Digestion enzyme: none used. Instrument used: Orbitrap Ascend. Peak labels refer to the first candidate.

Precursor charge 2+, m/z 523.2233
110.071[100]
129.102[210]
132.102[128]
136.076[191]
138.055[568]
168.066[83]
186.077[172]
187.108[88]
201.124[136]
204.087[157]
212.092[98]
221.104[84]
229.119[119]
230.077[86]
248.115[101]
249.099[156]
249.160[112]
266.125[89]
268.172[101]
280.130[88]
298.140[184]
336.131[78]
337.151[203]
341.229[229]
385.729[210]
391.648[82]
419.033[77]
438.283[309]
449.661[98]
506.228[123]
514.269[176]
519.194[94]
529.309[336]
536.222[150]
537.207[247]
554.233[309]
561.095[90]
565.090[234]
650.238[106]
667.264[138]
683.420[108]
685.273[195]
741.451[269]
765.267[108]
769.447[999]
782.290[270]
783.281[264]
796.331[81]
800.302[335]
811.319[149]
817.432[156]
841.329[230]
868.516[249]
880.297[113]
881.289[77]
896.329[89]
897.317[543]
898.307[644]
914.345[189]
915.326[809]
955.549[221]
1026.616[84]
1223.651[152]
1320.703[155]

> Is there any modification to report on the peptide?
Negative.

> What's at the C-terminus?
Leucine or isoleucine, L/I.

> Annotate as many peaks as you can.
{"b8-NH3": 897.317, "b7": 800.302, "b5": 554.233, "b7-H2O": 782.290, "b7-NH3": 783.281, "b5-NH3": 537.207, "b6": 685.273, "b8": 914.345, "b2-NH3": 249.099, "b5-H2O": 536.222, "b6-H2O": 667.264, "y1": 132.102, "y2-NH3": 229.119, "b2-H2O": 248.115, "immonium H": 110.071, "b2": 266.125, "b8-H2O": 896.329, "b7-H2O++": 391.648, "b3-NH3": 336.131}

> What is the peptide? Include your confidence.
QHSNSMDNL, 99%

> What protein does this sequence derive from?
Cytospin-A (SPECC1L, Q69YQ0), residues 337 to 345.

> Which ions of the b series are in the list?
b2, b5, b6, b7 and b8.

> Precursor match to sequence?
Theoretical m/z 523.2220; mass error +2.5 ppm.

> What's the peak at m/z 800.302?
m/z 800.302 corresponds to b7, i.e. the first 7 residues (QHSNSMD), charge 1+.